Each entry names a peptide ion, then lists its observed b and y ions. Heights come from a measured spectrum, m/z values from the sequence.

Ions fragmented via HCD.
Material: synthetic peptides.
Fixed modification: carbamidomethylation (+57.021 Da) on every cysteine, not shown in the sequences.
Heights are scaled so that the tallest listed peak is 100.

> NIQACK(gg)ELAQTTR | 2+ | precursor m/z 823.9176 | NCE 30
175.119 | 10 (y1) / 228.134 | 40 (b2) / 276.167 | 12 (y2) / 356.193 | 39 (b3) / 377.214 | 36 (y3) / 427.230 | 21 (b4)
505.273 | 40 (y4) / 530.791 | 3 (y8 2+) / 576.310 | 60 (y5) / 587.261 | 4 (b5) / 610.806 | 18 (y9 2+) / 646.325 | 14 (y10 2+)
689.394 | 43 (y6) / 710.354 | 31 (y11 2+) / 766.896 | 47 (y12 2+) / 818.437 | 60 (y7) / 829.398 | 4 (b6) / 958.441 | 7 (b7)
1060.575 | 40 (y8) / 1071.525 | 6 (b8) / 1142.562 | 4 (b9) / 1220.605 | 70 (y9) / 1270.621 | 3 (b10) / 1291.642 | 100 (y10)
1419.701 | 42 (y11)

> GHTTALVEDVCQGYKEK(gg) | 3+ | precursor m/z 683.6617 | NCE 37
195.088 | 45 (b2) / 261.156 | 34 (y1) / 296.135 | 24 (b3) / 397.183 | 12 (b4) / 468.220 | 54 (b5) / 518.293 | 57 (y3)
581.304 | 100 (b6) / 680.373 | 46 (b7) / 681.357 | 37 (y4) / 738.378 | 70 (y5) / 809.415 | 19 (b8) / 866.437 | 12 (y6)
924.442 | 62 (b9) / 1026.467 | 45 (y7)

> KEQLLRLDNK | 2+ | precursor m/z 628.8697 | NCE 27
147.113 | 9 (y1) / 258.145 | 6 (b2) / 261.156 | 63 (y2) / 376.183 | 5 (y3) / 386.203 | 4 (b3) / 489.267 | 5 (y4)
498.795 | 11 (b8 2+) / 499.287 | 9 (b4) / 500.301 | 14 (y8 2+) / 555.817 | 21 (b9 2+) / 564.822 | 100 (y9 2+) / 645.368 | 12 (y5)
758.452 | 16 (y6) / 768.473 | 7 (b6) / 871.536 | 15 (y7) / 881.557 | 4 (b7) / 996.584 | 61 (b8) / 999.595 | 33 (y8)
1110.627 | 9 (b9) / 1128.637 | 31 (y9)

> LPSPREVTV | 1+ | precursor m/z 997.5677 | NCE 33
211.144 | 19 (b2) / 298.176 | 13 (b3) / 551.330 | 58 (b5) / 680.373 | 52 (b6) / 700.399 | 100 (y6) / 779.441 | 20 (b7)
787.431 | 35 (y7) / 880.489 | 39 (b8) / 884.484 | 26 (y8)

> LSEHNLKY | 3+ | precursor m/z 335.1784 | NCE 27
182.081 | 74 (y1) / 201.123 | 4 (b2) / 310.176 | 25 (y2) / 337.685 | 59 (y5 2+) / 402.206 | 8 (y6 2+) / 423.260 | 7 (y3)
445.722 | 100 (y7 2+) / 537.303 | 18 (y4) / 581.268 | 63 (b5) / 674.362 | 34 (y5)

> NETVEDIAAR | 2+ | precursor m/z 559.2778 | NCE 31
175.119 | 40 (y1) / 244.093 | 54 (b2) / 246.156 | 7 (y2) / 317.193 | 21 (y3) / 345.140 | 16 (b3) / 430.277 | 25 (y4)
502.256 | 4 (y9 2+) / 545.304 | 32 (y5) / 674.347 | 94 (y6) / 773.415 | 66 (y7) / 874.463 | 100 (y8) / 1003.505 | 3 (y9)

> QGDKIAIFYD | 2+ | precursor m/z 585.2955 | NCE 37
134.045 | 17 (y1) / 186.087 | 9 (b2) / 297.108 | 100 (y2) / 301.114 | 8 (b3) / 429.209 | 16 (b4) / 542.293 | 12 (b5)
613.330 | 34 (b6) / 726.414 | 26 (b7) / 873.483 | 20 (b8)